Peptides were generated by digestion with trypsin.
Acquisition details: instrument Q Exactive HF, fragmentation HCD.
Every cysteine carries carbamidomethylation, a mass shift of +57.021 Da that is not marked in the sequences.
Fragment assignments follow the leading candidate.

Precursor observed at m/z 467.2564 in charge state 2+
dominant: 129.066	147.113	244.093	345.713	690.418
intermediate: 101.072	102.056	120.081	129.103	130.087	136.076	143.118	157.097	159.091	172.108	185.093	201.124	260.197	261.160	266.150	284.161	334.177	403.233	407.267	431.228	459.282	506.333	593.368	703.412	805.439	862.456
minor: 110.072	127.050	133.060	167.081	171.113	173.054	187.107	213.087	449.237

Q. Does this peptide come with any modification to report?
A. No, none to report.

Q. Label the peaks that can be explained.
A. y1+ (147.113) | y2+ (260.197) | y3+ (407.267) | y4+ (506.333) | y5+ (593.368) | y6+ (690.418) | y6++ (345.713) | y7+ (805.439) | b2+ (129.066) | b3+ (244.093) | y1-H2O+ (129.103) | y1-NH3+ (130.087) | a2+ (101.072) | int. PS-CO (157.097) | int. PS-H2O (167.081) | int. GD (173.054) | int. PS (185.093) | int. SV (187.107) | int. DP (213.087) | int. FL (261.160) | int. PSV-H2O (266.150) | int. PSV (284.161) | int. SVF (334.177) | int. PSVF (431.228) | immonium F (120.081)

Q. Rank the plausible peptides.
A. AGDPSVFLK
Estimated confidence: secure, 99%

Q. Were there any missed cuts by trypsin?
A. Missed cleavages: none.

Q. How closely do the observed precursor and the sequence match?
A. The deviation from the calculated m/z of 467.2556 is +1.6 ppm.

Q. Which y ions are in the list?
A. y1, y2, y3, y4, y5, y6 and y7.

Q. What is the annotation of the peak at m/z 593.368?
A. That's y5+ at m/z 593.368, in other words the last 5 residues (SVFLK), charge 1+.